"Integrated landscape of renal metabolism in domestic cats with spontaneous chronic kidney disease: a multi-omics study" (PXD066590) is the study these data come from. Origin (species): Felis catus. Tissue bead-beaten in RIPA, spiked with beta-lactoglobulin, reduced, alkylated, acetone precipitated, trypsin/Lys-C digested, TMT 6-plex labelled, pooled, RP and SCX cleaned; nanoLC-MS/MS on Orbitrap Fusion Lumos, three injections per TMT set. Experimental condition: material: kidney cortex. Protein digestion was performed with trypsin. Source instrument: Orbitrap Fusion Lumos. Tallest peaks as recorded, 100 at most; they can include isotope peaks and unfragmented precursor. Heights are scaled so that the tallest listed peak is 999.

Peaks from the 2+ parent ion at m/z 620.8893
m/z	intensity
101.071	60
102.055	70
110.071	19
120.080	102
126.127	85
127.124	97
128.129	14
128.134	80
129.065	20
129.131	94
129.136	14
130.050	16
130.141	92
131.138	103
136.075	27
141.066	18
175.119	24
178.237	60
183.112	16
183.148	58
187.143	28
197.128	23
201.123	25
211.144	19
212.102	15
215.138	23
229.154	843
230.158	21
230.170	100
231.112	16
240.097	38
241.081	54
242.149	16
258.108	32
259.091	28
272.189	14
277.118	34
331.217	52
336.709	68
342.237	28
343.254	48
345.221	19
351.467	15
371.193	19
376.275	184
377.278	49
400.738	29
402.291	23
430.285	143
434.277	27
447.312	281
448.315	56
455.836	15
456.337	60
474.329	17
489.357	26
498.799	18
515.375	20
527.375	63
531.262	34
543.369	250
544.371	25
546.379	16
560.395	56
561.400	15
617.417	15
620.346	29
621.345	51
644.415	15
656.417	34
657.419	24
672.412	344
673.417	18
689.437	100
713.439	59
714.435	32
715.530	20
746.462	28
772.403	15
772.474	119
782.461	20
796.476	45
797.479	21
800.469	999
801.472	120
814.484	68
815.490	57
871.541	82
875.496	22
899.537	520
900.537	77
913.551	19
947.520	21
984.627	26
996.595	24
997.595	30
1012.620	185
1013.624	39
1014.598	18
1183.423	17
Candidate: (tmt)-TVLEQVLPI 99%
Modified residues: a TMT 6/10/11-plex tag on the N-terminus; Calculated monoisotopic mass: 1239.7641 Da; Precursor error: -0.1 ppm; Cleavages seen: 7 of 8; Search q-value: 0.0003; From protein: Chaperone DnaJ C-terminal domain-containing protein (EIF4H, A0ABI8ARW2); Observed mass: 1239.764 Da
Peaks accounted for: 229.154 y(2), 342.237 y(3), 331.217 b(1), 430.285 b(2), 543.369 b(3), 672.412 b(4), 800.469 b(5), 899.537 b(6), 1012.620 b(7), 211.144 y(2)-H2O, 782.461 b(5)-H2O, 402.291 a(2), 515.375 a(3), 644.415 a(4), 772.474 a(5), 871.541 a(6), 984.627 a(7), 240.097 internal EQ-H2O, 258.108 internal EQ, 371.193 internal LEQ, 101.071 imm. Q, 102.055 imm. E, 230.170 cleaved tag, 126.127 reporter, 127.124 reporter, 128.129 reporter, 128.134 reporter, 129.131 reporter, 129.136 reporter, 130.141 reporter, 131.138 reporter, 230.158 y(2) isotope, 544.371 b(3) isotope, 673.417 b(4) isotope, 801.472 b(5) isotope, 900.537 b(6) isotope, 1013.624 b(7) isotope